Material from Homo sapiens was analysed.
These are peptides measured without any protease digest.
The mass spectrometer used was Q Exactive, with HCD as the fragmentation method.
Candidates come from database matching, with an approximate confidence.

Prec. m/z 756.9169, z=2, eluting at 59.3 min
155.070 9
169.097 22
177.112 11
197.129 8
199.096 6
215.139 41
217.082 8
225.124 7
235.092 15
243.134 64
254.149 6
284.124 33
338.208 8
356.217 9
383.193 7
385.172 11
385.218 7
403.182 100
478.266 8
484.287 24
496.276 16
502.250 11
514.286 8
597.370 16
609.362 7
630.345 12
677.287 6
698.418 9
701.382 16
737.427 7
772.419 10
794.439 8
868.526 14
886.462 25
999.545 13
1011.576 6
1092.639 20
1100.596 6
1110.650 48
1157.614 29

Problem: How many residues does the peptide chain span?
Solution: 15 residues in total.

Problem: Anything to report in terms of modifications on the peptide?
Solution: Nope.

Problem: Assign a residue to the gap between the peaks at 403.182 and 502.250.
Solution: It works out to 99.068, which fits valine (V) (residue mass 99.068).

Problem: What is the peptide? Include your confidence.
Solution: ELIGTLNAAKVPADT, 99%

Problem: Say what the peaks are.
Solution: 403.182 is y4 | 243.134 is b2 | 1110.650 is b11 | 215.139 is a2 | 284.124 is int PAD | 1157.614 is y12 | 886.462 is y9 | 169.097 is int PA | 1092.639 is b11-H2O | 496.276 is b5-H2O | 701.382 is y7 | 235.092 is y2 | 999.545 is y10 | 630.345 is y6 | 502.250 is y5 | 385.172 is y4-H2O | 772.419 is y8 | 356.217 is b3 | 794.439 is b8-H2O | 217.082 is y2-H2O | 514.286 is b5 | 338.208 is b3-H2O | 197.129 is int VP | 609.362 is b6-H2O | 225.124 is b2-H2O | 383.193 is int VPAD | 385.218 is int NAAK | 1011.576 is b10 | 1100.596 is y11

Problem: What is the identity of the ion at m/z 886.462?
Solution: For m/z 886.462, the assignment is y9: the last 9 residues (NAAKVPADT), charge 1+.

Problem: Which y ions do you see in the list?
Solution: y2, y4, y5, y6, y7, y8, y9, y10, y11 and y12.